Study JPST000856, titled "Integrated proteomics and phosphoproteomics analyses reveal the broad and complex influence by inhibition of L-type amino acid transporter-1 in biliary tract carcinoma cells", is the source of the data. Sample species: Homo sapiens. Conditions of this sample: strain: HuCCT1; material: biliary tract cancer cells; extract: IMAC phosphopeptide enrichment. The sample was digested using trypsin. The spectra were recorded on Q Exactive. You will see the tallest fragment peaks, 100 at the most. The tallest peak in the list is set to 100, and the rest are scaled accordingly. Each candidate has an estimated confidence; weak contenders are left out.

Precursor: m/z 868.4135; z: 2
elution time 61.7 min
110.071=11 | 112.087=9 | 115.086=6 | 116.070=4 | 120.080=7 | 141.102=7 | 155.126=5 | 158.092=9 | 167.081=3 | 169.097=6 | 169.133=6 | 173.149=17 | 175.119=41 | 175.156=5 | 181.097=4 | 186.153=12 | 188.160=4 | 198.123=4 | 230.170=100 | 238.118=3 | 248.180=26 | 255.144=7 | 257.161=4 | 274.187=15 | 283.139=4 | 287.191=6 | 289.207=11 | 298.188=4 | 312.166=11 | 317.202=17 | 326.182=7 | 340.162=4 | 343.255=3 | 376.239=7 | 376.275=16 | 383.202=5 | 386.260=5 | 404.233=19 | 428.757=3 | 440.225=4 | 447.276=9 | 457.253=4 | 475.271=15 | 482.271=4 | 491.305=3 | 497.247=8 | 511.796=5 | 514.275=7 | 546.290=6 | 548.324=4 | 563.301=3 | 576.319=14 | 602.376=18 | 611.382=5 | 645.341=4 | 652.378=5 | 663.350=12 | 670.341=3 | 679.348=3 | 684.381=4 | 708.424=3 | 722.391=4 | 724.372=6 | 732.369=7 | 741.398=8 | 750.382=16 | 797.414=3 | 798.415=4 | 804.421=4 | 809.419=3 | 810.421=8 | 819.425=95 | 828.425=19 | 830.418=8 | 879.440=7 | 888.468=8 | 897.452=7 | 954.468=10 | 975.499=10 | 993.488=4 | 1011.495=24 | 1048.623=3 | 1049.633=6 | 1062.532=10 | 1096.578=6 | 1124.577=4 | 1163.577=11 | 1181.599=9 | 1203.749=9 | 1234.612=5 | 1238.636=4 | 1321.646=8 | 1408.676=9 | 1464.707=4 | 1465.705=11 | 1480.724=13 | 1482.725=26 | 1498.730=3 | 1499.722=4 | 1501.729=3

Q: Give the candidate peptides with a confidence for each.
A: (+229.16)-SSATSSFGGLGGGS(+79.97)VR
Certainty: very high

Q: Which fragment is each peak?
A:
m/z 175.119: y(1)
m/z 274.187: y(2)
m/z 317.202: b(1)
m/z 404.233: b(2)
m/z 475.271: b(3)
m/z 576.319: b(4)
m/z 663.350: b(5)
m/z 750.382: b(6)
m/z 897.452: b(7)
m/z 954.468: b(8)
m/z 1011.495: b(9)
m/z 1124.577: b(10)
m/z 1181.599: b(11)
m/z 158.092: y(1)-NH3
m/z 257.161: y(2)-NH3
m/z 514.275: y(6)-H3PO4
m/z 684.381: y(8)-H3PO4
m/z 741.398: y(9)-H3PO4
m/z 888.468: y(10)-H3PO4
m/z 975.499: y(11)-H3PO4
m/z 1062.532: y(12)-H3PO4
m/z 1234.612: y(14)-H3PO4
m/z 1321.646: y(15)-H3PO4
m/z 645.341: b(5)-H2O
m/z 732.369: b(6)-H2O
m/z 879.440: b(7)-H2O
m/z 993.488: b(9)-H2O
m/z 289.207: a(1)
m/z 376.239: a(2)
m/z 447.276: a(3)
m/z 548.324: a(4)
m/z 722.391: a(6)
m/z 1096.578: a(10)
m/z 819.425: parent-H3PO4^2
m/z 112.087: R-NH3 immonium
m/z 120.080: F immonium
m/z 230.170: intact tag

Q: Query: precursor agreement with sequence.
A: The deviation from the calculated m/z of 868.4143 is -0.9 ppm.